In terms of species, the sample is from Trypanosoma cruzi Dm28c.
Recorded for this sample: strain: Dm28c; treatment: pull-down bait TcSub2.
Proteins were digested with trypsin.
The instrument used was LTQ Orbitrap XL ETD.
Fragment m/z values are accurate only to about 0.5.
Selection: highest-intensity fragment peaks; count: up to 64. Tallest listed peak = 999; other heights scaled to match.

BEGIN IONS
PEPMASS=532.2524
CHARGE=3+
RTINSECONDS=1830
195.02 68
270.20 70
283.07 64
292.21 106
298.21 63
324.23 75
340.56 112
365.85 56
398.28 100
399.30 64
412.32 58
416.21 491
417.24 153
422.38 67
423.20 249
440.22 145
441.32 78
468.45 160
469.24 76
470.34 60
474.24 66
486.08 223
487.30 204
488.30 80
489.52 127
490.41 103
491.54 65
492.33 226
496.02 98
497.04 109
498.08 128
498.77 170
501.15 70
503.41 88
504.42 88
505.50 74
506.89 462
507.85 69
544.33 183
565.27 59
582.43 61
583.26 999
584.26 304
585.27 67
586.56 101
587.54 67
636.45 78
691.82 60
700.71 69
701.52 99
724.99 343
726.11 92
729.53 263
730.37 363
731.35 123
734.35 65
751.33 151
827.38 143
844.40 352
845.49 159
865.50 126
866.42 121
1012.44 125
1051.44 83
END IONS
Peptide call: HGEVC(+57.02)PANWKPGDK - secure, 99%
Mods: carbamidomethylation on C5; Elemental formula: C69H103N21O21S; Theoretical neutral mass: 1593.7358 Da; Matched intensity: 61%; Bond coverage: 11 of 13; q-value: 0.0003; Measured neutral mass: 1593.735 Da; Residues the ladder does not order: P11-D13
Marked peaks:
y4 416.21
y5 544.33
y6 730.37
y6++ 365.85
y7 844.40
y9 1012.44
y9++ 506.89
y11++ 636.45
y13++ 729.53
b2 195.02
b3 324.23
b4 423.20
b5 583.26
b5++ 292.21
b6++ 340.56
b7 751.33
b8 865.50
b9 1051.44
b13++ 724.99
y4-H2O 398.28
y7-NH3 827.38
y12-H2O++ 691.82
b5-H2O 565.27
y4 iso1 417.24
b5 iso1 584.26
y6 iso1 731.35
y7 iso1 845.49